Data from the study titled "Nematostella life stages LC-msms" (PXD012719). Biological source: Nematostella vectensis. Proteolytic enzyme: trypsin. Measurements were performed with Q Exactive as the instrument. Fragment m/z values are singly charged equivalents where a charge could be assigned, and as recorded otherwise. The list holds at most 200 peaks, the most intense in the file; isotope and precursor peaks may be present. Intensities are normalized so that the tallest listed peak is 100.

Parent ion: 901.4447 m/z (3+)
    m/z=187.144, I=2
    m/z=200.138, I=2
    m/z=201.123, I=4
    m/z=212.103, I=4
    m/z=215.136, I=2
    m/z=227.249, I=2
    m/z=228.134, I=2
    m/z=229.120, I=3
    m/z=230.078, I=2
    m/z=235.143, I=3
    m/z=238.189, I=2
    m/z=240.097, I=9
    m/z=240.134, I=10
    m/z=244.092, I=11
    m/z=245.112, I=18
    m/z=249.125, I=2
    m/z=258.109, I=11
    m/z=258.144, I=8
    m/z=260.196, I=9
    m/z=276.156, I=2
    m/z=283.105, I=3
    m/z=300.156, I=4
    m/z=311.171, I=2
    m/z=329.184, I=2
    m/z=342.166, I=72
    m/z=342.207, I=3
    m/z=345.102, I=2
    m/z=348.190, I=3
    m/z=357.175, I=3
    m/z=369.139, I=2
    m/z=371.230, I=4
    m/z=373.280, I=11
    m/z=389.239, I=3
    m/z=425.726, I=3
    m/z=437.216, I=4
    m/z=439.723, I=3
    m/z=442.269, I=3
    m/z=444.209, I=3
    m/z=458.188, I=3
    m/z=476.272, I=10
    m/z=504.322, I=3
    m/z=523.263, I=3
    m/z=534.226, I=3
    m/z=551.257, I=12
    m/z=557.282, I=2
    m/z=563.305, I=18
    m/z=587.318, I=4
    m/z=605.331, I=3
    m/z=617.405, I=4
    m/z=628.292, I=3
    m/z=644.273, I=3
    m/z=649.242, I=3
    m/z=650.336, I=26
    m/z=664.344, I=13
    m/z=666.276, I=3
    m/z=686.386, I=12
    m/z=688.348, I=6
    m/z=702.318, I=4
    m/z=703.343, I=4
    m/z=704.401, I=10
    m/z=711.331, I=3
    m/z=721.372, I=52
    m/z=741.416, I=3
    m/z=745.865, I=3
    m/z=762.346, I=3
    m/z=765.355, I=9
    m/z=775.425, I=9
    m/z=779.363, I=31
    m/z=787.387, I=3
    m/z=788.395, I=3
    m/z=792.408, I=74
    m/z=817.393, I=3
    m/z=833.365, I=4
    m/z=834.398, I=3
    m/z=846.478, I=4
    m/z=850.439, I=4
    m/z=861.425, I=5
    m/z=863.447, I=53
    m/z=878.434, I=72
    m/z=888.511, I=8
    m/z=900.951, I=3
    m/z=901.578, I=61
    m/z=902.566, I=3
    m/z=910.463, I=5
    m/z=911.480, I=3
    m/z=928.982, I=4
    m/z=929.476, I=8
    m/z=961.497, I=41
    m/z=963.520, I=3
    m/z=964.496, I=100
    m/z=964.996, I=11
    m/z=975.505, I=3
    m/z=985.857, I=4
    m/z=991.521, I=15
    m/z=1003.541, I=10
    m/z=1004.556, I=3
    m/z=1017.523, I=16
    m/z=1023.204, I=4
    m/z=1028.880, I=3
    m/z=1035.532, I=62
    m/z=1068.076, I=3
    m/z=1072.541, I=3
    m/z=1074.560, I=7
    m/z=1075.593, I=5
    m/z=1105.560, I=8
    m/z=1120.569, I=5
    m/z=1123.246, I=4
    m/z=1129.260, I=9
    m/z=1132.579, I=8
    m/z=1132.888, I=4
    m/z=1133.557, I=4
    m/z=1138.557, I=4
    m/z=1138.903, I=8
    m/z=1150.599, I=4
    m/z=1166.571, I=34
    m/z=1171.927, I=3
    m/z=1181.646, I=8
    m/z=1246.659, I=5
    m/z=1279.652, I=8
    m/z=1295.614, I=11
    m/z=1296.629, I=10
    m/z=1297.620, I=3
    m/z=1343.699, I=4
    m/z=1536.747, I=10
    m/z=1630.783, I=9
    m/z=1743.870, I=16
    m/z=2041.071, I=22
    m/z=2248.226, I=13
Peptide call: EKLAYVALDFEQEMATAAASSSLEK (firm, 98%)
Chemical formula: C118H188N28O42S | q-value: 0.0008 | Organism: Nematostella vectensis | Neutral mass: 2701.312 Da | Order not shown by the fragments: E1-K2, E24-K25
Ion assignments:
y10	964.496
y8	792.408
y11	1035.532
y9	863.447
y7	721.372
y12	1166.571
y6	650.336
y5	563.305
y11-H2O	1017.523
b6-H2O	686.386
int(EQ)	258.109
y13	1295.614
b6	704.401
b13	1536.747
y4	476.272
b2-H2O	240.134
b9	1003.541
int(EQ-H2O)	240.097
b7	775.425
b11	1279.652
b2	258.144
b8	888.511
b3	371.230
y14-H2O++	703.343
b10	1150.599
int(SL)	201.123
int(ALD)	300.156
b5-H2O	587.318
b5	605.331
int(LAY)	348.190
y3	389.239
b14++	834.398
b4	442.269
int(LD)	229.120
y2	276.156